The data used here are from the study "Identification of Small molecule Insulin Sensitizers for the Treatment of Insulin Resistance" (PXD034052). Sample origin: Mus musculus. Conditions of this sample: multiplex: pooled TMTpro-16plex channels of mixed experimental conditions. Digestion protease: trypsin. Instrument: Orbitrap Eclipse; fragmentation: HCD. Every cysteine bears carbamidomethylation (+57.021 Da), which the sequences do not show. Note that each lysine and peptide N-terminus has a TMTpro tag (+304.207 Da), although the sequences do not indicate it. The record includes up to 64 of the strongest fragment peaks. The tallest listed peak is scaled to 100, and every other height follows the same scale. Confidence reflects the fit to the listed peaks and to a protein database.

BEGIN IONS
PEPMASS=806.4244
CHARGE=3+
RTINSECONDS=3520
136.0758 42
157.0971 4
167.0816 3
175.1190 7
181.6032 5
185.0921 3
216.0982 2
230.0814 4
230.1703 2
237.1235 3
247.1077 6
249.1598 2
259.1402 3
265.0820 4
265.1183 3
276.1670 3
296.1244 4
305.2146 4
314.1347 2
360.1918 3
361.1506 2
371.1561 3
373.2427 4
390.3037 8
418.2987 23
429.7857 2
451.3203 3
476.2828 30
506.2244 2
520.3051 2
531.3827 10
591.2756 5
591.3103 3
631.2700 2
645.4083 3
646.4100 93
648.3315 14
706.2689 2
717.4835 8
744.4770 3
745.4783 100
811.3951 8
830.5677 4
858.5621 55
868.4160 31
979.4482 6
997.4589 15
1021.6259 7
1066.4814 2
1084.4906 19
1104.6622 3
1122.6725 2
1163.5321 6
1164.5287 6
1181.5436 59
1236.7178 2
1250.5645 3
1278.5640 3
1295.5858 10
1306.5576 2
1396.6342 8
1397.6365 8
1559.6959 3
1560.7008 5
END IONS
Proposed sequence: IIDVIYTNPSEGYGDSLTR
Chance of being right: 99%
Also possible: none close
Formula: C101[13C]7H170N24[15N]2O36 | Calculated monoisotopic mass: 2416.2447 Da | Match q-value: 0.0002 | Protein match: ATP-binding cassette sub-family B member 10, mitochondrial (Abcb10, Q9JI39) | Taxon: Mus musculus | Measured neutral mass: 2416.251 Da
Assignments: 745.4783 (b4), 646.4100 (b3), 1181.5436 (y11), 858.5621 (b5), 136.0758 (immonium Y), 868.4160 (y8), 476.2828 (y4), 418.2987 (b1), 1084.4906 (y10), 997.4589 (y9), 648.3315 (y6), 531.3827 (b2), 1295.5858 (y12), 390.3037 (a1), 1397.6365 (y13+i), 717.4835 (a4), 811.3951 (y7), 1396.6342 (y13), 1021.6259 (b6), 175.1190 (y1), 979.4482 (y9-H2O), 1164.5287 (y11-H2O+i), 1163.5321 (y11-H2O), 247.1077 (YT-H2O internal), 591.2756 (y11^2), 1560.7008 (y14+i), 296.1244 (PSE-H2O internal), 305.2146 (intact tag), 830.5677 (a5), 157.0971 (PS-CO internal), 1559.6959 (y14), 1104.6622 (b7-H2O), 185.0921 (PS internal), 265.1183 (YT internal), 167.0816 (PS-H2O internal), 276.1670 (y2), 1278.5640 (y12-NH3), 591.3103 (y5), 237.1235 (YT-CO internal), 371.1561 (PSEG internal), 259.1402 (y2-NH3), 1122.6725 (b7), 1236.7178 (b8), 1066.4814 (y10-H2O), 314.1347 (PSE internal), 216.0982 (TN internal)